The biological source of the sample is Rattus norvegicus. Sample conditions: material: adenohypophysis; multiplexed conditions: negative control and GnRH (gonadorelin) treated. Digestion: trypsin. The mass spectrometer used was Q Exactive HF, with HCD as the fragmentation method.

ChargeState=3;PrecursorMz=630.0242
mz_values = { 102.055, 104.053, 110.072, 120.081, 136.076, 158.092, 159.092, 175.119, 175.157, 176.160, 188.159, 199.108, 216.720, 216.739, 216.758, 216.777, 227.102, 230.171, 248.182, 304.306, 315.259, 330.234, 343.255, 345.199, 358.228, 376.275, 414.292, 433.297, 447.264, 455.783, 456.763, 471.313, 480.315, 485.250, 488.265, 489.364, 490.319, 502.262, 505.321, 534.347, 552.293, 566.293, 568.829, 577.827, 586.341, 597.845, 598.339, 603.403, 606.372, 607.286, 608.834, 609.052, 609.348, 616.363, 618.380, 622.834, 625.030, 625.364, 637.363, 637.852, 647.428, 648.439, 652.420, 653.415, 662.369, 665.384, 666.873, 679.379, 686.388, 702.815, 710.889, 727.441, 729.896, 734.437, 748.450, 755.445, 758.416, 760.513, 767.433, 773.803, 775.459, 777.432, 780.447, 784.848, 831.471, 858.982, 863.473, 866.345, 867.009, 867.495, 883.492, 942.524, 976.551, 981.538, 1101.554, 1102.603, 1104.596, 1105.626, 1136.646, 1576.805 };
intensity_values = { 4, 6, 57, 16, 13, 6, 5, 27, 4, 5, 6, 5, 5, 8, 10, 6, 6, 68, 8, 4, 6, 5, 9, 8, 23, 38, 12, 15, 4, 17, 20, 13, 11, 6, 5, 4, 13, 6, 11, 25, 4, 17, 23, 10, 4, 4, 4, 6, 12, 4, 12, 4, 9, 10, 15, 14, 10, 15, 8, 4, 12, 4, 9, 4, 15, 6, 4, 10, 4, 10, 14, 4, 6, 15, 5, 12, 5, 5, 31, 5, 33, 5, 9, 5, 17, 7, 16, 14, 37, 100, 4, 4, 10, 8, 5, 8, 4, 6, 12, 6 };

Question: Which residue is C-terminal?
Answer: Lysine [K].

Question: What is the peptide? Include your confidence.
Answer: (+229.16)-DFGLLHLEQTEK(+229.16) [almost certain, 99%]

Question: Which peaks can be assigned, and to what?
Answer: [(102.06, "imm(E)"), (110.07, "imm(H)"), (120.08, "imm(F)"), (230.17, "intact tag"), (345.20, "b1+"), (376.28, "y1+"), (447.26, "y9+++"), (456.76, "b6++"), (505.32, "y2+"), (577.83, "b8++"), (606.37, "y3+"), (662.37, "b4+"), (775.46, "b5+"), (863.47, "y5+"), (976.55, "y6+"), (1136.65, "b8-H2O+")]